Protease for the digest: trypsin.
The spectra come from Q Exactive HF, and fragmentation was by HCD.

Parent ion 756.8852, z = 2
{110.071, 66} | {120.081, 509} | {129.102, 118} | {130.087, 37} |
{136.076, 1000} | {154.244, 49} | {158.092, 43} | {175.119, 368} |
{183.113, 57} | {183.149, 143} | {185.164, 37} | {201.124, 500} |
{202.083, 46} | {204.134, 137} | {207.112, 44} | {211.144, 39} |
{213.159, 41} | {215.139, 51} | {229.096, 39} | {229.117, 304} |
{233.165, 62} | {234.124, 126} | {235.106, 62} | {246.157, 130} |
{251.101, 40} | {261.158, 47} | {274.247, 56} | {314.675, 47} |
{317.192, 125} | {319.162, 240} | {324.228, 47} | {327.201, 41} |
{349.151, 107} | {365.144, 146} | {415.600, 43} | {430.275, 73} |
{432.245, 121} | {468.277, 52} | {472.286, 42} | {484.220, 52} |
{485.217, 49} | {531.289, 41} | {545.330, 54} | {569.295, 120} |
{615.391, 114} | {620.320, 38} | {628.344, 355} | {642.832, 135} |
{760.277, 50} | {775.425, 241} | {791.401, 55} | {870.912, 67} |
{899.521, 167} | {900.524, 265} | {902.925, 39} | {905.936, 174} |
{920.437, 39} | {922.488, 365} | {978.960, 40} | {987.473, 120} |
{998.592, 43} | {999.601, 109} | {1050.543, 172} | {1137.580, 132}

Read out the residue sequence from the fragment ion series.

Precursor m/z = 756.8852, charge = 2+, neutral mass = 1511.756 Da.

For the y series, read from the C-terminus and start from water plus a proton (19.018):
y1 175.119: +156.101 = R
y2 246.157: +71.038 = A
y3 317.192: +71.035 = A
y4 430.275: +113.083 = L/I
y5 615.391: +185.116 = K(+57.02)
y6 775.425: +160.034 = C(+57.02)
y7 922.488: +147.063 = F
y8 1050.543: +128.055 = Q
y9 1137.580: +87.037 = S
Step from the last y ion to MH+: 375.18 = an unassigned stretch

Putting the steps together: [375.18]SQFC(cam)K(cam)LAAR. This is not a full sequence. Leu and Ile weigh the same, so both are written L.

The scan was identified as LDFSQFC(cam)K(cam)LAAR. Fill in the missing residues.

375.18 Da is LDF, whose residues add up to 375.179.
The peptide's calculated mass is 1511.755 Da.

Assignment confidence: strong
Assignments: [(175.119, "y1"), (246.157, "y2"), (317.192, "y3"), (430.275, "y4"), (615.391, "y5"), (775.425, "y6"), (922.488, "y7"), (1050.543, "y8"), (1137.580, "y9"), (569.295, "y9^2+"), (642.832, "y10^2+"), (229.117, "b2"), (158.092, "y1-NH3"), (201.124, "a2"), (207.112, "internal-FS-CO"), (235.106, "internal-FS"), (120.081, "immonium F")]